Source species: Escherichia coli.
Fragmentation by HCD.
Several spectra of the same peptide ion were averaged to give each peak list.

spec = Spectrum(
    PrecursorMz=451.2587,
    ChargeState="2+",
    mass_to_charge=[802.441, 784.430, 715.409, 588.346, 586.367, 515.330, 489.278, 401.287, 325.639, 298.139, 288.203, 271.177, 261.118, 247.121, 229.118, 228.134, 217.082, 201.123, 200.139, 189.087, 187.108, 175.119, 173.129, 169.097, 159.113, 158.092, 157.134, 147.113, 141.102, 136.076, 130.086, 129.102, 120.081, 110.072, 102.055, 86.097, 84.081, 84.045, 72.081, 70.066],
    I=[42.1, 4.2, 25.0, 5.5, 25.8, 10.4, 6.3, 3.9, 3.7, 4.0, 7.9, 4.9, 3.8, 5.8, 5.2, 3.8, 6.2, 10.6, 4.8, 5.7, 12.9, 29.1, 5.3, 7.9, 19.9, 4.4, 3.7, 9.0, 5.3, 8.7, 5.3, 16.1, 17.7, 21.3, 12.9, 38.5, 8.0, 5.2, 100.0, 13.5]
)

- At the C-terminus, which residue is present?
  Arginine, symbol R.

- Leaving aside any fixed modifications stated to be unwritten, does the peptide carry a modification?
  No, none.

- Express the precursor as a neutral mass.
  900.503 Da, from (m/z − 1.00728) × 2.

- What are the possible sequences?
  1. VSEANLIR (confidence 99%)

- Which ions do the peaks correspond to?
  175.119 → y1 +R
288.203 → y2 +I
401.287 → y3 +L
515.330 → y4 +N
586.367 → y5 +A
715.409 → y6 +E
802.441 → y7 +S
187.108 → b2 +VS
158.092 → y1-NH3
271.177 → y2-NH3
784.430 → y7-H2O
169.097 → b2-H2O
298.139 → b3-H2O
159.113 → a2
189.087 → int. SE-CO
200.139 → int. NL-CO
217.082 → int. SE
228.134 → int. NL
72.081 → Imm-V
84.045 → Imm-E-H2O
86.097 → Imm-L/I
102.055 → Imm-E